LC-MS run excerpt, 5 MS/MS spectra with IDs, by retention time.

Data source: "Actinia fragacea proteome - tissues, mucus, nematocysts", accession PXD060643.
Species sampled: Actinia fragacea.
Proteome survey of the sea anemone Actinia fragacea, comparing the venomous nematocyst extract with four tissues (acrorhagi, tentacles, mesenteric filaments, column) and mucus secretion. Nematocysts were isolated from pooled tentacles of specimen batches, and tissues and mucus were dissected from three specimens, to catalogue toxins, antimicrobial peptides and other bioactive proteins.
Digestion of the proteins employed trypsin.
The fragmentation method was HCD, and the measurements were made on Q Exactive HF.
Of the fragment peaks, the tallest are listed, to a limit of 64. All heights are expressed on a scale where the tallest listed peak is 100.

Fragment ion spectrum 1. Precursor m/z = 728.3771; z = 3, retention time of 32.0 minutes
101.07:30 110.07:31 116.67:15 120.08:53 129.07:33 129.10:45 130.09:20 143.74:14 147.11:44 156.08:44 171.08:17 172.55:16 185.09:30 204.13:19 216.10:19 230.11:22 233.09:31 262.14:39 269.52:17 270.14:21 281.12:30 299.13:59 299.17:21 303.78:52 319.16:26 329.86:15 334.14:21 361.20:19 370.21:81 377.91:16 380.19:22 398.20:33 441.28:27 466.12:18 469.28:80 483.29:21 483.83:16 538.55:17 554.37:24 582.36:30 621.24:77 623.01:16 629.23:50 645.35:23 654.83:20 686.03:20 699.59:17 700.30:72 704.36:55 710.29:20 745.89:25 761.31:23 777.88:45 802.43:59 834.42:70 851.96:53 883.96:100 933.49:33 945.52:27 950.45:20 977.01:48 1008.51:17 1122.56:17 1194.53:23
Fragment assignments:
ion	m/z
y1	147.11
y2	262.14
y3	361.20
y6	645.35
y13²⁺	704.36
y14²⁺	777.88
y15²⁺	834.42
y16²⁺	883.96
y17²⁺	933.49
y18²⁺	977.01
b2	129.07
b3	230.11
y1-H2O	129.10
y1-NH3	130.09
y14-CH4SO²⁺	745.89
y15-CH4SO²⁺	802.43
y16-CH4SO²⁺	851.96
b4-H2O	299.13
b5-H2O	398.20
b13-NH3²⁺	654.83
a2	101.07
imm H	110.07
Match: GATSVVLM[+15.9949]SHLGRPDGQVVDK isolated at M+1
Assignment confidence: 0.98
Matched intensity: 43%; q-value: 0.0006; Precursor neutral mass: 2182.109 Da (M+1 peak); Residues the ladder does not order: G1-A2, S9-D15, G16-V18

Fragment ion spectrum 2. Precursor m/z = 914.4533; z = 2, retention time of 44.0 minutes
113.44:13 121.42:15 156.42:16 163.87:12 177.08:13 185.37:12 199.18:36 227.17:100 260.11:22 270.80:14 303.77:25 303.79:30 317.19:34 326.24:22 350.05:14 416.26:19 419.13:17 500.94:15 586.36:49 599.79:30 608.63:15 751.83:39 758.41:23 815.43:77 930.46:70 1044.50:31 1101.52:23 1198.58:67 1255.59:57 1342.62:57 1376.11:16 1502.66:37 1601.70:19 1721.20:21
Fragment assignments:
ion	m/z
y3	317.19
y4	416.26
y6	586.36
y8	758.41
y9	815.43
y10	930.46
y11	1044.50
y12	1101.52
y13	1198.58
y13²⁺	599.79
y14	1255.59
y15	1342.62
y16	1502.66
y16²⁺	751.83
b2	227.17
b3	326.24
a2	199.18
int(VC[+57.0215])	260.11
Match: ILVC[+57.0215]SGPGNN[+0.9840]GGDGLVAAR
Assignment confidence: 0.99
Precursor mass error: -1.3 ppm; Matched intensity: 75%; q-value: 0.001; Precursor neutral mass: 1826.892 Da; Residues the ladder does not order: G12-D13, G14-L15, A17-R19

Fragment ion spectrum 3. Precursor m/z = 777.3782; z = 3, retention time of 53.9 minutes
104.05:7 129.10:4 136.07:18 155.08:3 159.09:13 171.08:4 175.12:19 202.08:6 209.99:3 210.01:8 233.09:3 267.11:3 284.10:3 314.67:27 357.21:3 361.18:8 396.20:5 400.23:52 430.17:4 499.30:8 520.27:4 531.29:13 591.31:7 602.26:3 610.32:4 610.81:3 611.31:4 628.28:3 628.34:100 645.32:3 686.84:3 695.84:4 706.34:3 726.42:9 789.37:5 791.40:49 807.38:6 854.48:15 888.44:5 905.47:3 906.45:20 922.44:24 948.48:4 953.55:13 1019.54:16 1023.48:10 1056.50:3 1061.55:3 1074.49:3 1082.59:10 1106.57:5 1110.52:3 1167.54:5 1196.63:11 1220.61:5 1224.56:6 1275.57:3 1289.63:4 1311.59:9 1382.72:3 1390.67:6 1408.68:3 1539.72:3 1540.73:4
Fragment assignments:
ion	m/z
y1	175.12
y3	361.18
y5	531.29
y6	628.34
y6²⁺	314.67
y7	791.40
y7²⁺	396.20
y8	922.44
y9	1023.48
y10	1110.52
y11	1167.54
y12	1224.56
y13	1311.59
b3	357.21
b4	520.27
b5	591.31
b6	706.34
b7	807.38
b8	906.45
b9	1019.54
b10	1106.57
b12	1220.61
b12²⁺	610.81
b14	1408.68
b15	1539.72
y6-H2O	610.32
y6-NH3	611.31
b7-H2O	789.37
b8-H2O	888.44
b13-H2O	1289.63
b13-H2O²⁺	645.32
b14-H2O	1390.67
b14-H2O²⁺	695.84
int(PG)	155.08
int(SGG)	202.08
int(TM)	233.09
imm M	104.05
imm Y	136.07
b15 isotope	1540.73
Match: KDLYAN[+0.9840]TVLSGGSTMYPGIADR
Assignment confidence: 0.99
Precursor mass error: -5.7 ppm; Matched intensity: 69%; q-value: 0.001; Precursor neutral mass: 2329.113 Da; Residues the ladder does not order: K1-L3, G18-I19, A20-D21

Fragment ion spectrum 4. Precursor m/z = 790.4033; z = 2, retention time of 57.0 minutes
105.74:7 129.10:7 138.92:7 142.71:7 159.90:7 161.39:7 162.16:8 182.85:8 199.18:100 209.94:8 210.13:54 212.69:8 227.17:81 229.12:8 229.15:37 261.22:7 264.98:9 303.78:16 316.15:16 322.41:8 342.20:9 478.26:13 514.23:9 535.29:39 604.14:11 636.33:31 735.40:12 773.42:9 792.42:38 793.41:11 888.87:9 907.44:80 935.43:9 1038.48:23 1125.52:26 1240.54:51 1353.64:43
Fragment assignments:
ion	m/z
y4	478.26
y5	535.29
y6	636.33
y7	735.40
y8	792.42
y9	907.44
y10	1038.48
y11	1125.52
y12	1240.54
y13	1353.64
b2	227.17
y1-H2O	129.10
a2	199.18
int(LD)	229.12
int(LDS)	316.15
int(LLD)	342.20
Match: LLLDSMN[+0.9840]GVTGPYAK
Assignment confidence: 0.99
Precursor mass error: -2.7 ppm; Matched intensity: 69%; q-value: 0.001; Precursor neutral mass: 1578.792 Da; Residues the ladder does not order: P12-K15

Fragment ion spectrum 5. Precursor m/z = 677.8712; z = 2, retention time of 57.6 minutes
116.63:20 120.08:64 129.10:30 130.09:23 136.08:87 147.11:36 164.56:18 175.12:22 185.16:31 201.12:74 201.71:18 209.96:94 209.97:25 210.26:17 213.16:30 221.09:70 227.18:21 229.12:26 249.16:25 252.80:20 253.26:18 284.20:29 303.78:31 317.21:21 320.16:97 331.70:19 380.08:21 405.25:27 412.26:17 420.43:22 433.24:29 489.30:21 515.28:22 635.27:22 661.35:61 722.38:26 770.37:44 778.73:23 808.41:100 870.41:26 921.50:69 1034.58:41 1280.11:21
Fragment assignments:
ion	m/z
y1	147.11
y3	317.21
y5	489.30
y7	661.35
y8	808.41
y9	921.50
y10	1034.58
b2	221.09
b3	320.16
b4	433.24
y1-H2O	129.10
y1-NH3	130.09
y2-NH3	201.12
a4	405.25
int(VI-CO)	185.16
int(VI)	213.16
int(IL)	227.18
imm F	120.08
imm Y	136.08
Match: YGVILFGDTAVAK isolated at M+1
Assignment confidence: 0.99
Matched intensity: 60%; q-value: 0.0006; Precursor neutral mass: 1353.728 Da (M+1 peak); Residues the ladder does not order: Y1-G2, G7-D8, T9-A10, V11-A12